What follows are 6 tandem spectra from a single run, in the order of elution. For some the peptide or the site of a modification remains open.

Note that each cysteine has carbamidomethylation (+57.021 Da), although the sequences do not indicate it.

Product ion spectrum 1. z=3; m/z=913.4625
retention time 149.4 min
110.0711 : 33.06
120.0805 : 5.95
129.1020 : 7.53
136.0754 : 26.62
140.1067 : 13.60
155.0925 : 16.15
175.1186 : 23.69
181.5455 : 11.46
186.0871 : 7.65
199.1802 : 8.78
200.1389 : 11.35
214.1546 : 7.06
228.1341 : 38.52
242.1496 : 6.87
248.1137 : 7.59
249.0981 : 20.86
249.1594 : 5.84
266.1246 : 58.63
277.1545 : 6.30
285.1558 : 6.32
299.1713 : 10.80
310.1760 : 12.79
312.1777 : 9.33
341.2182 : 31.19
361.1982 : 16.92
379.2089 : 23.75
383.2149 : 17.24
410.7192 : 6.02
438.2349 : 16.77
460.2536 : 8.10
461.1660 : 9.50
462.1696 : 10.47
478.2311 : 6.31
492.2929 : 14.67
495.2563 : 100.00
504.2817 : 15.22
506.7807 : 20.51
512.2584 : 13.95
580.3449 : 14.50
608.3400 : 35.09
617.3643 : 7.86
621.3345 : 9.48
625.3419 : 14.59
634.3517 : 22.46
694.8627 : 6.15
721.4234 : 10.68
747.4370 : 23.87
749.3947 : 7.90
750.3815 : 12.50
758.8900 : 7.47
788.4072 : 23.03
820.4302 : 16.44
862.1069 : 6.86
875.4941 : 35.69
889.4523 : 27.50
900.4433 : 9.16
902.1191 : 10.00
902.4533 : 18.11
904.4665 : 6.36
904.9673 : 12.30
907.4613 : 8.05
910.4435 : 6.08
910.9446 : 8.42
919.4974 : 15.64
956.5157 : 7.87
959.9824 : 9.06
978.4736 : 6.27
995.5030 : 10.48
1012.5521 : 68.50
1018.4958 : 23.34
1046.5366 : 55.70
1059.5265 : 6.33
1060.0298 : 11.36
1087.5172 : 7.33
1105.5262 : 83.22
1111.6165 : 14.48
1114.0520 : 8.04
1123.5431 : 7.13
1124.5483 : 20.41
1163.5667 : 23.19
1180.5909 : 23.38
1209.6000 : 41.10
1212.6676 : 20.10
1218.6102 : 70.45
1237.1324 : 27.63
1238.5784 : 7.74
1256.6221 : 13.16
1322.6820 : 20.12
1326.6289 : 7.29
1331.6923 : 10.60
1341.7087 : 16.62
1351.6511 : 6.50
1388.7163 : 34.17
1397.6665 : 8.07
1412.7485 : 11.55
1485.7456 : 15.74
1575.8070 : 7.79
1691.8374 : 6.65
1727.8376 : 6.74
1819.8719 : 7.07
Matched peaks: {"y1+": 175.12, "y5+": 634.35, "y6+": 747.44, "y7+": 875.49, "y8+": 1012.55, "y8++": 506.78, "y9+": 1111.62, "y10+": 1212.67, "y11+": 1341.71, "y12+": 1412.75, "y13+": 1575.81, "y13++": 788.41, "y15+": 1819.87, "y15++": 910.44, "y16++": 959.98, "y17++": 995.50, "y18++": 1059.53, "y20++": 1180.59, "y21++": 1237.13, "b2+": 266.12, "b3+": 379.21, "b4+": 492.29, "b5+": 621.33, "b6+": 749.39, "b7+": 820.43, "b7++": 410.72, "b8+": 919.50, "b8++": 460.25, "b10+": 1163.57, "b11+": 1326.63, "b12+": 1397.67, "b2-H2O+": 248.11, "b2-NH3+": 249.10, "b3-H2O+": 361.20, "parent-H2O+++": 907.46, "int. QAV": 299.17, "immonium H": 110.07, "immonium Y": 136.08, "y15++ iso1": 910.94, "y18++ iso1": 1060.03}
ID: HQILEQAVEDYAETVHQLSK[+56.0262]TSR (prob. 80%)

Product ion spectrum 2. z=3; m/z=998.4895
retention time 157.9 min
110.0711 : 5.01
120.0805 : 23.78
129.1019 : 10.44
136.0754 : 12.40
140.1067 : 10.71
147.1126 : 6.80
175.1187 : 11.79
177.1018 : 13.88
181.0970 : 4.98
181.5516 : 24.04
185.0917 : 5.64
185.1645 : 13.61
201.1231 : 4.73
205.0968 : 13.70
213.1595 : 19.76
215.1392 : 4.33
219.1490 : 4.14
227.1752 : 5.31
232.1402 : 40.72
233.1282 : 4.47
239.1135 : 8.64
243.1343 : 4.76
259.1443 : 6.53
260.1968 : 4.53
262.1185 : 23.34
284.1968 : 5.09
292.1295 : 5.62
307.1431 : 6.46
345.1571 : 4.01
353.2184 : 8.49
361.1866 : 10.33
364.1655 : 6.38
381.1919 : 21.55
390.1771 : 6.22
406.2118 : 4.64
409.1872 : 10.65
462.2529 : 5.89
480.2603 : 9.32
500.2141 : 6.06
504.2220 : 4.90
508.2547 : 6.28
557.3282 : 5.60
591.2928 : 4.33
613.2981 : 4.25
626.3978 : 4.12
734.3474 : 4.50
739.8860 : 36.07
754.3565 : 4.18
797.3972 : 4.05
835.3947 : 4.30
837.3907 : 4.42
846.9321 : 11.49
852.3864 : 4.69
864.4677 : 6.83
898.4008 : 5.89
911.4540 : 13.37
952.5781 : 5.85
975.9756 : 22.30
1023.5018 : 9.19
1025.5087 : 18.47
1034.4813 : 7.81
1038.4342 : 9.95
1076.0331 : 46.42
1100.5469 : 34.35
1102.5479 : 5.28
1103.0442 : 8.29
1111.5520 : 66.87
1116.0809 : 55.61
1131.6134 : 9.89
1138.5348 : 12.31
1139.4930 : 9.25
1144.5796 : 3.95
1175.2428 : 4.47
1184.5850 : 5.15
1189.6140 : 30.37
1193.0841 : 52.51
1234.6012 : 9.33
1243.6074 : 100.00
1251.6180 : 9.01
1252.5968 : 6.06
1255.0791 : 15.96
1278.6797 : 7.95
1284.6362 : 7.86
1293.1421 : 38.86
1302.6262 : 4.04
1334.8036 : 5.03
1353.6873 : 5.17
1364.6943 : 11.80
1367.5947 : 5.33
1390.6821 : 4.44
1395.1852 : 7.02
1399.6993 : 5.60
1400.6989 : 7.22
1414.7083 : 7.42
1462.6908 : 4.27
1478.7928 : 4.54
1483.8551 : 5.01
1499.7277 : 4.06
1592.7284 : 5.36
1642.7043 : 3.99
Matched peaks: {"y1+": 175.12, "y2+": 232.14, "y7+": 864.47, "y13++": 739.89, "y14++": 797.40, "y15++": 846.93, "y16++": 911.45, "y17++": 975.98, "y18++": 1025.51, "y19++": 1076.03, "y20++": 1111.55, "y21++": 1193.08, "y22++": 1243.61, "y23++": 1293.14, "y25++": 1395.19, "b2+": 205.10, "b3+": 262.12, "b4+": 409.19, "b5+": 508.25, "y20-H2O++": 1102.55, "y20-NH3++": 1103.04, "y22-H2O++": 1234.60, "y23-NH3++": 1284.64, "b6-H2O+": 591.29, "b7-H2O+": 754.36, "a2+": 177.10, "a4+": 381.19, "a5+": 480.26, "int. VT": 201.12, "int. K[+56.0262]V": 284.20, "immonium H": 110.07, "immonium F": 120.08, "immonium Y": 136.08}
ID: GFGFVTYATVEEVDAAMNARPHK[+56.0262]VDGR (prob. 90%)

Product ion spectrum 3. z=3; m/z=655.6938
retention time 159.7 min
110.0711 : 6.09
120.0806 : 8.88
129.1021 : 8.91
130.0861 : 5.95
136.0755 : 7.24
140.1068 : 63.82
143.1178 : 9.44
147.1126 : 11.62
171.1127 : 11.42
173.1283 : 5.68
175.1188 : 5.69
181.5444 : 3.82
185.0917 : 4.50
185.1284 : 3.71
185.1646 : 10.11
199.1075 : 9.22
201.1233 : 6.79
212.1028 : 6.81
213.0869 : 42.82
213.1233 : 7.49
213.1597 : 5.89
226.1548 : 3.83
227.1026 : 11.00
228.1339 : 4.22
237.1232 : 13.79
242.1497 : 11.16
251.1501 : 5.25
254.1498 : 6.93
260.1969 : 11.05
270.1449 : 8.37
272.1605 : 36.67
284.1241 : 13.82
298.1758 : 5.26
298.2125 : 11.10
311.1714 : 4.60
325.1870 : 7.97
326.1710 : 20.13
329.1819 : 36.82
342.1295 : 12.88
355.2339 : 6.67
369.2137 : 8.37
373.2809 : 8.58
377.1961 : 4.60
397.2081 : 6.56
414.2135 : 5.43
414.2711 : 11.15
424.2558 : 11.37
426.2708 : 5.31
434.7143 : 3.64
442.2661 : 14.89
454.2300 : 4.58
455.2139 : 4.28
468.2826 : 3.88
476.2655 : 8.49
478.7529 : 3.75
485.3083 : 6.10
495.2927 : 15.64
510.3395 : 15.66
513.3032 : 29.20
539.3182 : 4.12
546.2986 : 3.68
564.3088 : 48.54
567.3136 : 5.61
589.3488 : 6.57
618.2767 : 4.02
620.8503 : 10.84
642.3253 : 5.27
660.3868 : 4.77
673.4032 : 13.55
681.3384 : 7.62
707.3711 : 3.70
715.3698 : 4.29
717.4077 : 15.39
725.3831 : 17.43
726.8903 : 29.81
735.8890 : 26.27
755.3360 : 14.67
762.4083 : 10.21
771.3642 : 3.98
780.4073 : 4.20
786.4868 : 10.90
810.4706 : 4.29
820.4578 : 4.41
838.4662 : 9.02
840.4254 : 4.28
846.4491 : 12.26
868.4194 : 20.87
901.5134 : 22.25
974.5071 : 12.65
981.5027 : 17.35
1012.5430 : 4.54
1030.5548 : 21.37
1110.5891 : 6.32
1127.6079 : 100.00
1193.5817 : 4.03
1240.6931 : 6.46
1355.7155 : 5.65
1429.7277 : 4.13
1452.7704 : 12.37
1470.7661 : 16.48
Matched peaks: {"y1+": 147.11, "y2+": 260.20, "y3+": 373.28, "y4+": 510.34, "y5+": 673.40, "y6+": 786.49, "y7+": 901.51, "y8+": 1030.55, "y9+": 1127.61, "y9++": 564.31, "y10+": 1240.69, "y10++": 620.85, "y11+": 1355.72, "y12+": 1452.77, "y12++": 726.89, "y13++": 762.41, "y14+++": 546.30, "b2+": 272.16, "b3+": 329.18, "b4+": 442.27, "b5+": 513.30, "b7+": 725.38, "b8+": 838.47, "y1-H2O+": 129.10, "y1-NH3+": 130.09, "y8-H2O+": 1012.54, "y9-NH3+": 1110.59, "b2-H2O+": 254.15, "b3-H2O+": 311.17, "b4-H2O+": 424.26, "b4-NH3++": 213.12, "b5-H2O+": 495.29, "b7-H2O+": 707.37, "b8-H2O+": 820.46, "a4+": 414.27, "a5+": 485.31, "a8+": 810.47, "int. GL-CO": 143.12, "int. GL": 171.11, "int. PD-CO": 185.09, "int. LA": 185.13, "int. PE-CO": 199.11, "int. PD": 213.09, "int. PE": 227.10, "int. K[+56.0262]G": 242.15, "int. HL": 251.15, "int. APD": 284.12, "int. PDL": 326.17, "int. PED": 342.13, "int. K[+56.0262]GL": 355.23, "int. LAPD": 397.21, "int. LYH": 414.21, "int. K[+56.0262]GLA": 426.27, "int. DLPE": 455.21, "int. PEDLY": 618.28, "int. PEDLYH": 755.34, "immonium H": 110.07, "immonium Y": 136.08}
ID: SK[+56.0262]GLAPDLPEDLYHLIK (prob. 90%)

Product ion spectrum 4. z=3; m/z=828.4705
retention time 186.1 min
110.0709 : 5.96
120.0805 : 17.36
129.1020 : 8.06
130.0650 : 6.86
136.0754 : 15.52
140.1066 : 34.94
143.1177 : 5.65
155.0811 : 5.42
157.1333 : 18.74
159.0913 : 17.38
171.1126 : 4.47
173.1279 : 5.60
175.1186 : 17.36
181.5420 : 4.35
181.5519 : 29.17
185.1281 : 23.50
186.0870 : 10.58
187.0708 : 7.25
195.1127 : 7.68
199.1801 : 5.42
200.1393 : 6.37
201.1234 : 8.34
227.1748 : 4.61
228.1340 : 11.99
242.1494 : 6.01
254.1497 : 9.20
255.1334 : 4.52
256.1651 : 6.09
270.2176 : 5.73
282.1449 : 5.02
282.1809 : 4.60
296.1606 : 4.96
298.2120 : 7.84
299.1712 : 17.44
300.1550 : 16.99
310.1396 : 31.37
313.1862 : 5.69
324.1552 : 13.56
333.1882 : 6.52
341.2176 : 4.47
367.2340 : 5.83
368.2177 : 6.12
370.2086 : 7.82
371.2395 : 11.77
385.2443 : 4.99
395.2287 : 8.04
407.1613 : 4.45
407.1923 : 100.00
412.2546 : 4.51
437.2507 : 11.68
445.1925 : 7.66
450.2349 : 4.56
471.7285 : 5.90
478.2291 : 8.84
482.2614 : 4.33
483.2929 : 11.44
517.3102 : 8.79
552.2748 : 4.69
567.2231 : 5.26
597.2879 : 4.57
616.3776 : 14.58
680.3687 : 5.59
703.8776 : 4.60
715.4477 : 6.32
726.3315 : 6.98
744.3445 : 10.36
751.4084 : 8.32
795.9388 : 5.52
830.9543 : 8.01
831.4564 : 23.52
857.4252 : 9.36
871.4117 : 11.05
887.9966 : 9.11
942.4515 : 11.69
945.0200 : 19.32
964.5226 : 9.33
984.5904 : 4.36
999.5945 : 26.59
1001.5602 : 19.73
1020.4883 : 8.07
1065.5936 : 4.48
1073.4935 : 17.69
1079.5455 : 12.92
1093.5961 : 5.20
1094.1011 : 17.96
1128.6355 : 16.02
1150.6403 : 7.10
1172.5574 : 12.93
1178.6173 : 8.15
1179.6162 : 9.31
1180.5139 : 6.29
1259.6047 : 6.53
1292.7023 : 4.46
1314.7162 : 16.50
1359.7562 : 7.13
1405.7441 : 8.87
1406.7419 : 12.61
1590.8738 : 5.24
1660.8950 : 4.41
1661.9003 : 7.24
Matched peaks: {"y1+": 175.12, "y3+": 437.25, "y4+": 552.27, "y5+": 680.37, "y6+": 751.41, "y8+": 964.52, "y9+": 1079.55, "y10+": 1178.62, "y12+": 1405.74, "y14+": 1660.90, "y14++": 830.95, "y19++": 1093.60, "b2+": 185.13, "b3+": 298.21, "b5+": 483.29, "a2+": 157.13, "a3+": 270.22, "immonium Y": 136.08, "y10+ iso1": 1179.62, "y12+ iso1": 1406.74, "y14+ iso1": 1661.90}
ID: LALGQINIAK[+56.0262]NLVDNVAKDYVR (prob. 90%)

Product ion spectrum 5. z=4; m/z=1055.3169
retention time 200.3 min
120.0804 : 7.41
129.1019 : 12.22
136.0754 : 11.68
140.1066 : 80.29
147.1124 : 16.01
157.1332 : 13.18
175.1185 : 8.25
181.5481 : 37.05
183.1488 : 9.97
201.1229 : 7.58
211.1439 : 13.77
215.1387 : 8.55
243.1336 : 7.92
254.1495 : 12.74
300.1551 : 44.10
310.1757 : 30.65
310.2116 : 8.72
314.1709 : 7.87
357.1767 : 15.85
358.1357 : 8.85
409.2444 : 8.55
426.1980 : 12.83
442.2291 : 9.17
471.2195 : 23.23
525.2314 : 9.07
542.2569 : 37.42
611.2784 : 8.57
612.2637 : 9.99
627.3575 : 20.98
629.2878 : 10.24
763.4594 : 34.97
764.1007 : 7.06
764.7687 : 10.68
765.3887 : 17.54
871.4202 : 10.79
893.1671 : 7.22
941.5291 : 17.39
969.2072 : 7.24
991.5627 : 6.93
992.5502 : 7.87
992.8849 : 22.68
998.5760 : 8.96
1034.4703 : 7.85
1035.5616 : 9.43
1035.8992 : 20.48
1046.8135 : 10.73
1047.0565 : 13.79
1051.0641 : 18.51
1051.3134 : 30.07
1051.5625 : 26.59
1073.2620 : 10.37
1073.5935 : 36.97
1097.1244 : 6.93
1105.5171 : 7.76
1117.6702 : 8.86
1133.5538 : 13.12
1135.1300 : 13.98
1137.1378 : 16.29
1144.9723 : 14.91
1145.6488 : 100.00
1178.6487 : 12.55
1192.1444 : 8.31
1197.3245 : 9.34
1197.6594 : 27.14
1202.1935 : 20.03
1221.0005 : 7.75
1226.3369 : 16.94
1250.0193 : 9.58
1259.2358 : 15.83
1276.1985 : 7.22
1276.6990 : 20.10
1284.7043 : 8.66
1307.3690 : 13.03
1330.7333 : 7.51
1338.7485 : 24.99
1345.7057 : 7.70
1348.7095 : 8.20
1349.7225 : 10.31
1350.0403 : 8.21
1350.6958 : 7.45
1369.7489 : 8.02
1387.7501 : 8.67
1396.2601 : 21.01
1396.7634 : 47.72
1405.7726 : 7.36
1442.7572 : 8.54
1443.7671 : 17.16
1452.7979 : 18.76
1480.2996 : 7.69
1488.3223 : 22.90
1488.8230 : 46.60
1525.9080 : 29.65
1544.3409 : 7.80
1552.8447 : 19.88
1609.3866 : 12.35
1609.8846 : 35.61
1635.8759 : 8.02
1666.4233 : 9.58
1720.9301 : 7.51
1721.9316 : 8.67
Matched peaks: {"y1+": 147.11, "y2+": 310.18, "y3+": 409.24, "y12+": 1525.91, "y12++": 763.46, "y18++": 1097.12, "y19++": 1145.65, "y19+++": 764.10, "y20++": 1202.19, "y22++": 1338.75, "y23++": 1396.26, "y24++": 1452.80, "y25++": 1488.32, "y25+++": 992.55, "y26++": 1552.84, "y26+++": 1035.56, "y27++": 1609.39, "y27+++": 1073.26, "y31+++": 1197.32, "y32+++": 1226.34, "y33+++": 1250.02, "b2+": 300.16, "b3+": 357.18, "b4+": 471.22, "b5+": 542.26, "b6+": 629.29, "y1-H2O+": 129.10, "y19-NH3++": 1137.14, "y23-NH3++": 1387.75, "y26-NH3++": 1544.34, "b5-NH3+": 525.23, "b6-H2O+": 611.28, "b6-NH3+": 612.26, "a1+": 157.13, "parent-NH3++++": 1051.06, "int. LP-CO": 183.15, "int. LP": 211.14, "int. TL": 215.14, "int. LE": 243.13, "int. LEA": 314.17, "int. DGNA": 358.14, "immonium Y": 136.08, "y25+++ iso1": 992.88, "y26+++ iso1": 1035.90, "parent-NH3++++ iso1": 1051.31, "parent-NH3++++ iso2": 1051.56, "y27+++ iso1": 1073.59, "y31+++ iso1": 1197.66, "y23++ iso1": 1396.76, "y25++ iso1": 1488.82, "y27++ iso1": 1609.88}
ID: K[+56.0262]DGNASGTTLLEALDCILPPTRPTDK[+56.0262]PLRLPLQDVYK (prob. 90%)

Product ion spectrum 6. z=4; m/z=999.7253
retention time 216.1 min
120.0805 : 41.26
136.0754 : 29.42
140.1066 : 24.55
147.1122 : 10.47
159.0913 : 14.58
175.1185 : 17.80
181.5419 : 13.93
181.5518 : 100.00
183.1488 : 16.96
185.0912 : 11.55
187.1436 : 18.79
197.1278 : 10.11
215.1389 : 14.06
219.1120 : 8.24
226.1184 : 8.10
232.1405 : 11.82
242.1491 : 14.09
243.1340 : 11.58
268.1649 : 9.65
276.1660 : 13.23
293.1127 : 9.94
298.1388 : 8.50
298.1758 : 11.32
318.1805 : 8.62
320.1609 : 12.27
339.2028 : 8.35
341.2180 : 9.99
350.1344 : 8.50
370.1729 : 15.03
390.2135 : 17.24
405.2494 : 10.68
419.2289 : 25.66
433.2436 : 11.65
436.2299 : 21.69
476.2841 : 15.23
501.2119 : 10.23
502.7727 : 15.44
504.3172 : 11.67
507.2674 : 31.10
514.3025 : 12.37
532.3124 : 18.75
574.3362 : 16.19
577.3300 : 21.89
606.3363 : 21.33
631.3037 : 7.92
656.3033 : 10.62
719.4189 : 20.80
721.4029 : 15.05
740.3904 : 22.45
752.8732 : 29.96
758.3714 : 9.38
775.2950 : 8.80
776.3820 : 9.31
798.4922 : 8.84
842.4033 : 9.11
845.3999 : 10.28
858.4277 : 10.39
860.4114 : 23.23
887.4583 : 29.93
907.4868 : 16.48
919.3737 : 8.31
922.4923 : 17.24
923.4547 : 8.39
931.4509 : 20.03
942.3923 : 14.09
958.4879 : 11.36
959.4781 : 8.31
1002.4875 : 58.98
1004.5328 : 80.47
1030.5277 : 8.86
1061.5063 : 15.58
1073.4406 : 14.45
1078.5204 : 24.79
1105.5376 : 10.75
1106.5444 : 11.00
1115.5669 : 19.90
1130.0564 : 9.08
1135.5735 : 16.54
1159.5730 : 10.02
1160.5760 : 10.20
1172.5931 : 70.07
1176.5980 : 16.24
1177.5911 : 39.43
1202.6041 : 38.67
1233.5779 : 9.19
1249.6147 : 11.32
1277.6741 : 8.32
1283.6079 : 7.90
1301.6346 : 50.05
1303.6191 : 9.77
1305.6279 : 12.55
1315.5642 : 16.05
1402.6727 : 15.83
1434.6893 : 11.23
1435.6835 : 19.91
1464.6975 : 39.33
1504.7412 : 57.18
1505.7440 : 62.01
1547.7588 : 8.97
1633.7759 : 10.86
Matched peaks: {"y1+": 147.11, "y3+": 390.21, "y4+": 574.34, "y5+": 721.40, "y6+": 907.49, "y7+": 1004.53, "y7++": 502.77, "y8+": 1135.57, "y9+": 1249.61, "y12+": 1504.74, "y12++": 752.87, "y13+": 1633.78, "b8+": 860.41, "b9+": 931.45, "b10+": 1078.52, "b11+": 1177.59, "y10-NH3+": 1303.62, "b8-H2O+": 842.40, "b10-NH3+": 1061.51, "b11-H2O+": 1159.57, "b11-NH3+": 1160.58, "int. PIS": 298.18, "int. VAF": 318.18, "int. PSAN": 370.17, "int. TVAF": 419.23, "int. PSANM": 501.21, "int. PDTVAF": 631.30, "int. PISGWN[+0.9840]": 656.30, "int. PWFK[+56.0262]GW": 858.43, "immonium F": 120.08, "immonium Y": 136.08, "immonium W": 159.09, "y12+ iso1": 1505.74}
ID: IGYNPDTVAFVPISGWN[+0.9840]GDNMLEPSANMPWFK[+56.0262]GWK (prob. 30%); or IGYNPDTVAFVPISGWNGDN[+0.9840]MLEPSANMPWFK[+56.0262]GWK (prob. 5%)

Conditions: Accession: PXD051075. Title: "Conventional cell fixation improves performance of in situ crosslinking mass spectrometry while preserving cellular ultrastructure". The study covers Escherichia coli and Homo sapiens. Sample details: strain: A549; material: cells; treatment: 4% formaldehyde fixation; dose: 1 mM labeling reagent; time: 30 min labeling; medium: Ham's F-12K with 10% FBS. Enzyme used for proteolysis: trypsin. The fragmentation method was HCD, and the measurements were made on Orbitrap Eclipse.